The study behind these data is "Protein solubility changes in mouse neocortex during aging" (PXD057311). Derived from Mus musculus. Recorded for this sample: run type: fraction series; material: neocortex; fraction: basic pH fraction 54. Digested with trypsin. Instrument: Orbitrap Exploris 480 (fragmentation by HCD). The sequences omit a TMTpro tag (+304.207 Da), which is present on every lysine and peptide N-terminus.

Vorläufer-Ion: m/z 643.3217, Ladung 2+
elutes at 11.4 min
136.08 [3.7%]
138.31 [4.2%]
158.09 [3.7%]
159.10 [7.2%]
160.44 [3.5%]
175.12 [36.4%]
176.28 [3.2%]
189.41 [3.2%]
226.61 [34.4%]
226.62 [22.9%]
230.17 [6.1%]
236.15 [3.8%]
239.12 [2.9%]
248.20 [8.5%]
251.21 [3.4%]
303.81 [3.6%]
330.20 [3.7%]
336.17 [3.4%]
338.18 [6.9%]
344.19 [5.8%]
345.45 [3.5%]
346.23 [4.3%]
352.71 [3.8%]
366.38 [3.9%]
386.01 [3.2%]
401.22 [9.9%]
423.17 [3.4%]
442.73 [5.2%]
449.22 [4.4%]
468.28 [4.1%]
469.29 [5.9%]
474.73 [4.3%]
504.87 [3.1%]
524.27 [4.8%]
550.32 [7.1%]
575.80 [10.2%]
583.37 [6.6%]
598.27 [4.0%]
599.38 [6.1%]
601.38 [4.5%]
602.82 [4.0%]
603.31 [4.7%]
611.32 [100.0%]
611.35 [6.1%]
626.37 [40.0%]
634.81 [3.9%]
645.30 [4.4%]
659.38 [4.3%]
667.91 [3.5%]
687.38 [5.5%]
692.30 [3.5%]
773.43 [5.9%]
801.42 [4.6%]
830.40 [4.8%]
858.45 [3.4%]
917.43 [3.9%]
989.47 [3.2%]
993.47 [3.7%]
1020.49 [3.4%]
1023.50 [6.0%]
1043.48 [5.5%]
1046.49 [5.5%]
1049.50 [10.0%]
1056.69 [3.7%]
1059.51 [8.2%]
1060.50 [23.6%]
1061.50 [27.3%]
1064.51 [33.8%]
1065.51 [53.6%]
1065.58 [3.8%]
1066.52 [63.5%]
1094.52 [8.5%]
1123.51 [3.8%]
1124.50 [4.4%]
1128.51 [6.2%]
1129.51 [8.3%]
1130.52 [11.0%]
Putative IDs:
#1 SGTHNM(ox)YR: 0.90
Error: +6.4 ppm
From protein: Large ribosomal subunit protein eL20 (Rpl18a, P62717)
Taxon: Mus musculus
Precursor neutral mass: 1284.629 Da
Order not shown by the fragments: S1-T3
Labelled peaks:
  611.32 parent-CH4SO 2+
  175.12 y1
  401.22 b5 2+
  550.32 b3
  338.18 y2
  773.43 a5
  344.19 b4 2+
  687.38 b4
  830.40 y7-CH4SO
  801.42 b5
  659.38 a4
  474.73 b6 2+
  634.81 parent-NH3 2+
  136.08 imm. Y
  158.09 y1-NH3